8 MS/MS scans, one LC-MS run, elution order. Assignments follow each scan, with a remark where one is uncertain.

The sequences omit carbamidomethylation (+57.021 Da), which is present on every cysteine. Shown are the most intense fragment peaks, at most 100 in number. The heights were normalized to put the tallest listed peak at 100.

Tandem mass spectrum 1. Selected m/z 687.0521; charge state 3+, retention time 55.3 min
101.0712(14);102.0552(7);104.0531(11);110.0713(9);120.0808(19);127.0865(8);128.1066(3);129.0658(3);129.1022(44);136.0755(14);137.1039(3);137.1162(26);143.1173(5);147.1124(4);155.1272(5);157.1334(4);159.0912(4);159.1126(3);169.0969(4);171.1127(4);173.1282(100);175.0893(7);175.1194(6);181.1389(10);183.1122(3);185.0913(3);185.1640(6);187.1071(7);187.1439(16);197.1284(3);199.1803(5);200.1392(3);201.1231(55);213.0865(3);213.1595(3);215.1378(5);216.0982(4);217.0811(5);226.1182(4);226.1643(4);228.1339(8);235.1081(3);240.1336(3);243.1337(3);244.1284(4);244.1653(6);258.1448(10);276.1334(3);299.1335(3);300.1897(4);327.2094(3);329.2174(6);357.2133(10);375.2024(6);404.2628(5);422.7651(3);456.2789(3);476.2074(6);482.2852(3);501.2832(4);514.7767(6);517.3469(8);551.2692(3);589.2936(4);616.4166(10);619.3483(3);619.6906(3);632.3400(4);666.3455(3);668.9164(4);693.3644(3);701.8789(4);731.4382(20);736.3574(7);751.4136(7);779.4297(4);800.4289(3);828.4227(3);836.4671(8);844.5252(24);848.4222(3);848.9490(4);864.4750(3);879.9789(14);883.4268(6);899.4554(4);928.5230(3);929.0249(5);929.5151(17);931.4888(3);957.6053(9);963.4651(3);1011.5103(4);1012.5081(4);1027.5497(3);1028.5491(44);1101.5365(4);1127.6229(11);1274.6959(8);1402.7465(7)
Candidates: {"AMKGIGTNEQAIIDVLTKR at M+1": "good"}
PTMs: none
Backbone bonds with an ion: 10 of 18
Annotation: imm. Q = 101.0712; imm. E = 102.0552; imm. M = 104.0531; a2 = 175.0893; y1 = 175.1194; y6-H2O 2+ = 357.2133; y3 = 404.2628; y7 2+ = 422.7651; b5 = 501.2832; y4 = 517.3469; b11 2+ = 551.2692; y5 = 616.4166; y6 = 731.4382; y14 2+ = 779.4297; y7 = 844.5252; y16 2+ = 864.4750; y17 2+ = 928.5230; y17 2+ 13C = 929.0249; y8 = 957.6053; b10-H2O = 1012.5081; b11 = 1101.5365

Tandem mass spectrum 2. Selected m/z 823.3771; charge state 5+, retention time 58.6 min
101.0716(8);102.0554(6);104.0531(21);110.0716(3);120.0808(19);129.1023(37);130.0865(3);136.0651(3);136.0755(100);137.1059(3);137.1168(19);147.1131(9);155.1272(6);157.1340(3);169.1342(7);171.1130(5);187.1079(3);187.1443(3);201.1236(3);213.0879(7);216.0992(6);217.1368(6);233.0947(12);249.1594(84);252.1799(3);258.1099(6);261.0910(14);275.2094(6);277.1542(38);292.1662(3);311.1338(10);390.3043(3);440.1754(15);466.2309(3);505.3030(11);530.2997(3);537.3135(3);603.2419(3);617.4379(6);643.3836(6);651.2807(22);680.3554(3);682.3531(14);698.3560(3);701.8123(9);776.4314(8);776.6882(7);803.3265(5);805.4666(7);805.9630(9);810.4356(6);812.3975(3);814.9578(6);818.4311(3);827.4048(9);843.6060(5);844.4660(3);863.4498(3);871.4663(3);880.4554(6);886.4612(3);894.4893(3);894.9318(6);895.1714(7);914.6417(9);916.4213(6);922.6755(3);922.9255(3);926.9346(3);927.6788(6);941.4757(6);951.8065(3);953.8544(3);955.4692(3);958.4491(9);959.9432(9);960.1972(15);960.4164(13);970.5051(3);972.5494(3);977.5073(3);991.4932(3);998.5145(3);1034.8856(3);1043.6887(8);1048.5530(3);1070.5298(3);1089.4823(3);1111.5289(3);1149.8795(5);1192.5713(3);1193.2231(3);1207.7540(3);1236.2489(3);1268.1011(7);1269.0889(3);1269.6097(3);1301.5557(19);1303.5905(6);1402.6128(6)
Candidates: {"YLMEEDEDAYKKQFSQYIKN[Deamidated]SVTPDMMEEMYKK": "fair", "YLMEEDEDAYKKQFSQYIKNSVTPDMMEEMYKK at M+1": "speculative"}
Annotation for the first candidate: imm. Q = 101.0716; imm. E = 102.0554; imm. M = 104.0531; imm. F = 120.0808; y1-H2O = 129.1023; y1-NH3 = 130.0865; imm. Y = 136.0755; y1 = 147.1131; SV internal = 187.1079; VT internal = 201.1236; PD internal = 213.0879; SQ internal = 216.0992; ME-CO internal = 233.0947; a2 = 249.1594; ME internal = 261.0910; y2 = 275.2094; b2 = 277.1542; YK internal = 292.1662; y10 2+ = 651.2807; y5-H2O = 680.3554; y5 = 698.3560; y11 2+ = 701.8123; y6 = 827.4048; y15 2+ = 916.4213; y7 = 958.4491; y8 = 1089.4823; y27 3+ = 1111.5289; y28 3+ = 1149.8795; y10 = 1301.5557; y11 = 1402.6128

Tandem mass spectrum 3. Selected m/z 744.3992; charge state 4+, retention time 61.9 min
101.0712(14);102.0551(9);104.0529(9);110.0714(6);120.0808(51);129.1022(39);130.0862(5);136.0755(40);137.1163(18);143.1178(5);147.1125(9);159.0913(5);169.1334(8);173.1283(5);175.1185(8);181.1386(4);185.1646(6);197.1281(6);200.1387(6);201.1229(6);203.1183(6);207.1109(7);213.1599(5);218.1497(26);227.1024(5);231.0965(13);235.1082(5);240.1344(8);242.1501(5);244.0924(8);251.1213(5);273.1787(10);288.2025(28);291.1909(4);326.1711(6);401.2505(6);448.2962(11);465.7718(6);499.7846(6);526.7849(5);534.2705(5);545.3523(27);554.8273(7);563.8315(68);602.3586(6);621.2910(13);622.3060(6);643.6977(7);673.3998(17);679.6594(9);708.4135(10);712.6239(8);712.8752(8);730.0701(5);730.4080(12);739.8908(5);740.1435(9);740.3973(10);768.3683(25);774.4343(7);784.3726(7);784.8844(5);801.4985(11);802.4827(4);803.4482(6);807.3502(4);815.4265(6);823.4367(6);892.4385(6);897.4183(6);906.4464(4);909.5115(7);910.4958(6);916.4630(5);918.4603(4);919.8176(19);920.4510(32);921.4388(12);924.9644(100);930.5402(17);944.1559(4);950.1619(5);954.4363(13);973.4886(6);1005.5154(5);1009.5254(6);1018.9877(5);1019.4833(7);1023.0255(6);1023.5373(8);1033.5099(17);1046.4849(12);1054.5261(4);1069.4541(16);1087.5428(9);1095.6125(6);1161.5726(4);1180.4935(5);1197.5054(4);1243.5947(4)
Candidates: {"ARFEELNADLFRGTLDPVEKALRDAK": "good"}
PTMs: none
Backbone bonds with an ion: 9 of 25
Protein: Heat shock cognate 71 kDa protein (HSPA8, P11142)
Annotation: imm. E = 102.0551; imm. F = 120.0808; y1-H2O = 129.1022; y1-NH3 = 130.0862; y1 = 147.1125; y2-H2O = 200.1387; y2-NH3 = 201.1229; y2 = 218.1497; LDP internal = 326.1711; y7 2+ = 401.2505; y8 2+ = 465.7718; y10-H2O 2+ = 554.8273; y10 2+ = 563.8315; y5 = 602.3586; y17 3+ = 643.6977; y6 = 673.3998; p-H2O 4+ = 739.8908; p-NH3 4+ = 740.1435; p-NH3 4+ 13C = 740.3973; y7 = 801.4985; b16-NH3 2+ = 916.4630; b24 3+ = 919.8176; b16 2+ = 924.9644; y8 = 930.5402; b17 2+ = 973.4886; b18 2+ = 1023.0255; b9 = 1046.4849; b19 2+ = 1087.5428

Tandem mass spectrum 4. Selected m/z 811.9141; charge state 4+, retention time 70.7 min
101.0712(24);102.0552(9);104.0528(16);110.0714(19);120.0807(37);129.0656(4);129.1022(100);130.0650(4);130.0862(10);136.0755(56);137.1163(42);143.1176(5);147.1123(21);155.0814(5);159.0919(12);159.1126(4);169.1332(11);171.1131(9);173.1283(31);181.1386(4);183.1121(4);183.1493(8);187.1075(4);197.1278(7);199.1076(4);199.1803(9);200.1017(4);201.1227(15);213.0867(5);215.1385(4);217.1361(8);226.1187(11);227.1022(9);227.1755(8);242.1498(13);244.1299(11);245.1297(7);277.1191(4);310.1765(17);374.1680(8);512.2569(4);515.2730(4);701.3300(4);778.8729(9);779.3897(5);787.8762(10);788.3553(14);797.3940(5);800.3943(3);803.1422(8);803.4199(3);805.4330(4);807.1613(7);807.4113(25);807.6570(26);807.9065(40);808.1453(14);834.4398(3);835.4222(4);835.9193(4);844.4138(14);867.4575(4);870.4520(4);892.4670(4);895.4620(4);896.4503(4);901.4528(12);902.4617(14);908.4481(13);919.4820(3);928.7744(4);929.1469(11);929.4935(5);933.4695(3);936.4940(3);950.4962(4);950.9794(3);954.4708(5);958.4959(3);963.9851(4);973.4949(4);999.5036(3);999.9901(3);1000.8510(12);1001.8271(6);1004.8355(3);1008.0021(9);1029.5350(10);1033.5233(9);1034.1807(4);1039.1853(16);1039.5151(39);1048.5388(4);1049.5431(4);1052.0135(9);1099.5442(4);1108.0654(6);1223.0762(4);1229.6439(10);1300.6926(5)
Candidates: {"KDSETGENIRQAASSLQQASLKLFEMAYK at M+1": "good"}
PTMs: none
Backbone bonds with an ion: 15 of 28
Protein: Stress-70 protein, mitochondrial (HSPA9, P38646)
Annotation: imm. Q = 101.0712; imm. E = 102.0552; imm. M = 104.0528; imm. F = 120.0807; y1-H2O = 129.1022; y1-NH3 = 130.0862; imm. Y = 136.0755; y1 = 147.1123; b2-H2O = 226.1187; b2-NH3 = 227.1022; b2 = 244.1299; y2 = 310.1765; b7 2+ = 374.1680; y4 = 512.2569; y8 2+ = 515.2730; b20 3+ = 701.3300; b15-H2O 2+ = 778.8729; b15 2+ = 787.8762; y6 = 788.3553; p-H2O 4+ = 807.1613; p-NH3 4+ = 807.4113; p-NH3 4+ 13C = 807.6570; p-NH3 4+ 13C2 = 807.9065; b16-H2O 2+ = 835.4222; b16-NH3 2+ = 835.9193; b16 2+ = 844.4138; y15-NH3 2+ = 870.4520; y7 = 901.4528; y7 13C = 902.4617; b17 2+ = 908.4481; y27 3+ = 1000.8510; b19 2+ = 1008.0021; y8 = 1029.5350; y28 3+ = 1039.1853; y28 3+ 13C = 1039.5151; y19-H2O 2+ = 1048.5388; b21-NH3 2+ = 1099.5442; b21 2+ = 1108.0654; y10 = 1229.6439; y11 = 1300.6926

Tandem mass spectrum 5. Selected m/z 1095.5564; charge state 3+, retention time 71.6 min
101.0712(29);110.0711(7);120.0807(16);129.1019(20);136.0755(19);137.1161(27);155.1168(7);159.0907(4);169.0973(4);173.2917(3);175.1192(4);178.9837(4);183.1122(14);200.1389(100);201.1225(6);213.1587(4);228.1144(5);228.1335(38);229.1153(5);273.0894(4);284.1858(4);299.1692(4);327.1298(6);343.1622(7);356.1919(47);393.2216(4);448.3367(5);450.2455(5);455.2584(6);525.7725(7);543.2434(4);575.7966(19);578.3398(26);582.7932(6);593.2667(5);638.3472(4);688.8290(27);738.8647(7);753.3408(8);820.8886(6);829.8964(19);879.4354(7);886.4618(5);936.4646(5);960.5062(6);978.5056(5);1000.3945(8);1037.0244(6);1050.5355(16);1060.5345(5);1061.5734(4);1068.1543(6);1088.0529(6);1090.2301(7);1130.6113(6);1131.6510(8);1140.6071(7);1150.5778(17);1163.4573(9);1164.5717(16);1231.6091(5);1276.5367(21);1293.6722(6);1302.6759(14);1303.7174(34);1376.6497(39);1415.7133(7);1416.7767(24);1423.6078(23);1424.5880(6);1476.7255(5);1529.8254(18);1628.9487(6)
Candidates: {"NIQVDEAN[Deamidated]LLTWQGLIVPDNPPYDKGAFR": "tentative", "NIQVDEANLLTWQ[Deamidated]GLIVPDNPPYDKGAFR": "speculative"}
The site of the modification is ambiguous.
Protein: Ubiquitin-conjugating enzyme E2 L3 (UBE2L3, P68036)
Annotation for the first candidate: imm. Q = 101.0712; imm. F = 120.0807; imm. Y = 136.0755; imm. W = 159.0907; y1 = 175.1192; a2 = 200.1389; IV internal = 213.1587; b2 = 228.1335; QGL internal = 299.1692; PDN internal = 327.1298; QVD internal = 343.1622; b3 = 356.1919; y3 = 393.2216; y4 = 450.2455; b4 = 455.2584; y9 2+ = 525.7725; y5 = 578.3398; y10 2+ = 582.7932; y12 2+ = 688.8290; b7-NH3 = 753.3408; y8-NH3 = 936.4646; y18 2+ = 1037.0244; y9 = 1050.5355; y10 = 1164.5717; y23 2+ = 1293.6722; y12 = 1376.6497; y25 2+ = 1415.7133

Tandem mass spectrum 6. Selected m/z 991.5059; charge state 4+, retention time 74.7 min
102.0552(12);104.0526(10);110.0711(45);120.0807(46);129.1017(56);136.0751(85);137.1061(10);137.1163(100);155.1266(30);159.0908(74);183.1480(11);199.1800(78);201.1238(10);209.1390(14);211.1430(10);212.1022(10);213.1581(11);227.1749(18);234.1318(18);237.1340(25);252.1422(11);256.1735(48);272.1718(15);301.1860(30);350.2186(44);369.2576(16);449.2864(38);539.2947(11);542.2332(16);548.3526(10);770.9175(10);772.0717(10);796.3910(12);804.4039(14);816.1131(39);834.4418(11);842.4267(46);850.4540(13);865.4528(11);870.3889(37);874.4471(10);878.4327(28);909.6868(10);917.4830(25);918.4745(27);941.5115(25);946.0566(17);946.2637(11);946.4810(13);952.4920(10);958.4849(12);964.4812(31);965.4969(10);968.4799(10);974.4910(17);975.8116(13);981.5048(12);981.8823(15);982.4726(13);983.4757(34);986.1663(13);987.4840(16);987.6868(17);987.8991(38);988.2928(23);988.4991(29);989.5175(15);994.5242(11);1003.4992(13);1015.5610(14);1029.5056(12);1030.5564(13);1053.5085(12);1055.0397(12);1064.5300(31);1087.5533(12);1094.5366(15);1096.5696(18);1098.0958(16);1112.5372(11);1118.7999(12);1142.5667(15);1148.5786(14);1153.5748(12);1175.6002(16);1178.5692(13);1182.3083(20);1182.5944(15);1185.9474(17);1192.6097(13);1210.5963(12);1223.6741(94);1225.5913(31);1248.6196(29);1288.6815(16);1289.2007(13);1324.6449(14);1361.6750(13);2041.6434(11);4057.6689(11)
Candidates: {"VIHVVTSEMDNYEPGVYTEKVLEATKLLSNTVMPR": "good"}
PTMs: none
Backbone bonds with an ion: 13 of 34
Protein: Catenin alpha-1 (CTNNA1, P35221)
Annotation: imm. E = 102.0552; imm. M = 104.0526; imm. H = 110.0711; imm. Y = 136.0751; b2 = 213.1581; y2 = 272.1718; ATK internal = 301.1860; b3 = 350.2186; b4 = 449.2864; b5 = 548.3526; y7 = 804.4039; y22 3+ = 816.1131; b23 3+ = 878.4327; y8 = 917.4830; y18 2+ = 1015.5610; y9 = 1030.5564; y22 2+ = 1223.6741; b11 = 1225.5913; y34 3+ = 1288.6815

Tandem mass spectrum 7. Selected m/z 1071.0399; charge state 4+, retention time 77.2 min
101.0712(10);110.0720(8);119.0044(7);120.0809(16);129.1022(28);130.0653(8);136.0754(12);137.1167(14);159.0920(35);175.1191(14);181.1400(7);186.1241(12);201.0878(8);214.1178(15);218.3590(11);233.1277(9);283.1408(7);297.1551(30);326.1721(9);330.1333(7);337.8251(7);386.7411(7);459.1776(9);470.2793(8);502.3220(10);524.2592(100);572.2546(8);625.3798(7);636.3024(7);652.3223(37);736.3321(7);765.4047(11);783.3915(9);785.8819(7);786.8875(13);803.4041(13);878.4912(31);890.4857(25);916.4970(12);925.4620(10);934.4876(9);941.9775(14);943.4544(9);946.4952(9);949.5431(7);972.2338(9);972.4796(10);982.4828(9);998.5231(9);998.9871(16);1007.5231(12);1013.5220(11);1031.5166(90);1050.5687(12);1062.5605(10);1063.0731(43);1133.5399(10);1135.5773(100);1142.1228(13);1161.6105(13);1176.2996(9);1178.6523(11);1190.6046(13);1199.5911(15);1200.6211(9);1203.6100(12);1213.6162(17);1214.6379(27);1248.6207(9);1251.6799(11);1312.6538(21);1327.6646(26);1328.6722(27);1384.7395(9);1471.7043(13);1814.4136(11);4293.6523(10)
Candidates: {"RALEAFDLDPAQWGVNVQPYSGSPANLAVYTALLQPHDR at M+1": "tentative", "RALEAFDLDPAQWGVNVQ[Deamidated]PYSGSPANLAVYTALLQPHDR": "speculative", "RALEAFDLDPAQWGVNVQPYSGSPAN[Deamidated]LAVYTALLQPHDR": "speculative"}
Protein: Serine hydroxymethyltransferase, mitochondrial (SHMT2, P34897)
Annotation for the first candidate: imm. Q = 101.0712; imm. H = 110.0720; imm. F = 120.0809; imm. Y = 136.0754; imm. W = 159.0920; y1 = 175.1191; VN-CO internal = 186.1241; EA internal = 201.0878; VN internal = 214.1178; PAN internal = 283.1408; PAQ internal = 297.1551; LDP internal = 326.1721; b4 = 470.2793; y4 = 524.2592; y5 = 652.3223; y6 = 765.4047; b14 2+ = 785.8819; b7 = 803.4041; y7 = 878.4912; b8 = 916.4970; b17 2+ = 941.9775; b9-H2O = 1013.5220; b9 = 1031.5166; y9 = 1050.5687; y21 2+ = 1135.5773; y22-H2O 2+ = 1190.6046; b11 = 1199.5911; y10 = 1213.6162; b12 = 1327.6646; b12 13C = 1328.6722

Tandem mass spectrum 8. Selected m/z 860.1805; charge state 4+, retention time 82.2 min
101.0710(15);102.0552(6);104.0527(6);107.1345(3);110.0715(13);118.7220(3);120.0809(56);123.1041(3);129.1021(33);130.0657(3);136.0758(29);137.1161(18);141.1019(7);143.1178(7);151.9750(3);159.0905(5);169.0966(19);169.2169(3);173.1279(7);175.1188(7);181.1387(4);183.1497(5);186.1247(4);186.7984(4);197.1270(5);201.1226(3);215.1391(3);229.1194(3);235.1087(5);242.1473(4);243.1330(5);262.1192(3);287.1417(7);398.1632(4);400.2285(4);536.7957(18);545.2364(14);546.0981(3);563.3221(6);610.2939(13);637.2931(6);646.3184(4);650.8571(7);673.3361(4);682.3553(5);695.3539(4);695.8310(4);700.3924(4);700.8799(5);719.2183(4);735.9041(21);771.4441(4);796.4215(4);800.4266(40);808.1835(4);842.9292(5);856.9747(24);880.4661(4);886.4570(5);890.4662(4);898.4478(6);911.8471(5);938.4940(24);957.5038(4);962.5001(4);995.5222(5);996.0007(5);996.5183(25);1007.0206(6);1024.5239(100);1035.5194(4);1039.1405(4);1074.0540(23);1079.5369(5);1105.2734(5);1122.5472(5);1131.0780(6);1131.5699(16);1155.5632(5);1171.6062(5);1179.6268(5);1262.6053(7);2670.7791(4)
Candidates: {"APNDFKLQDFN[Deamidated]VGDYIEAVLDRNLAENISR": "fair", "APNDFKLQ[Deamidated]DFNVGDYIEAVLDRNLAENISR": "speculative", "APNDFKLQDFNVGDYIEAVLDRNLAENISR at M+1": "speculative"}
Protein: Glycogen phosphorylase, brain form (PYGB, P11216)
Annotation for the first candidate: imm. Q = 101.0710; imm. E = 102.0552; imm. F = 120.0809; imm. Y = 136.0758; a2 = 141.1019; b2 = 169.0966; IS-CO internal = 173.1279; y1 = 175.1188; IS internal = 201.1226; IE-CO internal = 215.1391; LD internal = 229.1194; LQ internal = 242.1473; IE internal = 243.1330; b4 = 398.1632; y9 2+ = 536.7957; b5 = 545.2364; b11-H2O 2+ = 637.2931; y11 2+ = 650.8571; b6 = 673.3361; b12 2+ = 695.8310; y12 2+ = 700.3924; y13 2+ = 735.9041; y14 2+ = 800.4266; y15 2+ = 856.9747; y16 2+ = 938.4940; y17 2+ = 996.0007; y18 2+ = 1024.5239; y19 2+ = 1074.0540; y20-H2O 2+ = 1122.5472; y20 2+ = 1131.5699; y22 2+ = 1262.6053

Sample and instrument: Organism of origin: Homo sapiens. The sample: material: cell lysate; method: SILAC, Q Exactive; silac pair: MCF-10A vs MCF-7. Proteins were digested with trypsin. Fragmented by HCD.